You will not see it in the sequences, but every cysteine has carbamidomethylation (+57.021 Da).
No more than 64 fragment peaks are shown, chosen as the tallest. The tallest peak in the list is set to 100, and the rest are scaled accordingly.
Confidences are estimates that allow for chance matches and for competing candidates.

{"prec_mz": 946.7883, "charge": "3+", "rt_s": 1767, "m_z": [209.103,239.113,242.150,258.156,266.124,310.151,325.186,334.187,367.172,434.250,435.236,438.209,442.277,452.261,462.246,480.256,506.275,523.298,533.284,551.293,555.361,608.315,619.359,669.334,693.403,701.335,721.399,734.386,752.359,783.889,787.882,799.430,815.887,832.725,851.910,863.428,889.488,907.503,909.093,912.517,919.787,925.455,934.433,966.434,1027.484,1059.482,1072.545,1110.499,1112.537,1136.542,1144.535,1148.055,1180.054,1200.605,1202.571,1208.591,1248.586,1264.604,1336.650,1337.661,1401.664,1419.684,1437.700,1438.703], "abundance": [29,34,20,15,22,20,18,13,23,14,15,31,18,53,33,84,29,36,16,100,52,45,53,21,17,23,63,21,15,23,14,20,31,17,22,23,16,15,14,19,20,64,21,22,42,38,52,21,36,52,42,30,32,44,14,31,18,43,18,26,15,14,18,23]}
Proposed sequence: IGATHAGISVGEDGATHQCLEDIALM[+15.9949]R
Est. probability: 0.99
Formula: C117H192N36O42S2; Calculated mass: 2837.3436 Da; Cleavages seen: 18 of 26; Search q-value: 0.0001; From protein: 1-deoxy-D-xylulose-5-phosphate synthase (dxs_1, C7GFA2); Protein positions: 105-131; Neutral mass: 2837.343 Da; Order not shown by the fragments: G2-A3, S9-V10, G11-D13, G14-A15, C19-L20, L25-R27
Identified fragments: 551.29 (b6+); 480.26 (b5+); 925.46 (p-CH4SO+++); 721.40 (b8+); 619.36 (y5+); 452.26 (a5+); 1072.55 (y9-CH4SO+); 555.36 (y5-CH4SO+); 1136.54 (y9+); 608.32 (b7+); 1200.61 (y10-CH4SO+); 1264.60 (y10+); 1144.54 (y21++); 1027.48 (y19-CH4SO++); 1059.48 (y19++); 1112.54 (y21-CH4SO++); 523.30 (a6+); 239.11 (int TH); 462.25 (b5-H2O+); 1180.05 (y22++); 438.21 (int ATHQ); 815.89 (y14++); 1208.59 (b13+); 1148.06 (y22-CH4SO++); 506.28 (y4+); 209.10 (int HA); 1337.66 (y11-CH4SO+); 783.89 (y14-CH4SO++); 863.43 (y7+); 701.34 (y11++); 1438.70 (y12-CH4SO+); 367.17 (int THQ); 966.43 (y17++); 266.12 (int HQ); 851.91 (b18++); 734.39 (y6+); 1110.50 (b22++); 669.33 (y11-CH4SO++); 934.43 (y17-CH4SO++); 242.15 (b3+); 799.43 (y7-CH4SO+); 310.15 (int ATH); 912.52 (y8-CH4SO+); 325.19 (b4-H2O+); 442.28 (y4-CH4SO+); 1437.70 (b16+); 1248.59 (y23++); 1336.65 (b15+); 693.40 (a8+); 889.49 (b10-H2O+); 533.28 (b6-H2O+); 435.24 (y3+); 258.16 (y2-CH4SO+); 1401.66 (y11+); 907.50 (b10+); 1419.68 (b16-H2O+); 1202.57 (b24++); 909.09 (y26+++); 787.88 (b17++)

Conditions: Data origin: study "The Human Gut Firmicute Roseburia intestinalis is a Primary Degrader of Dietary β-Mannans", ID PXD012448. Organism of origin: Roseburia intestinalis L1-82. Enzyme: trypsin. The measurements used Q Exactive as the mass spectrometer and HCD for fragmentation.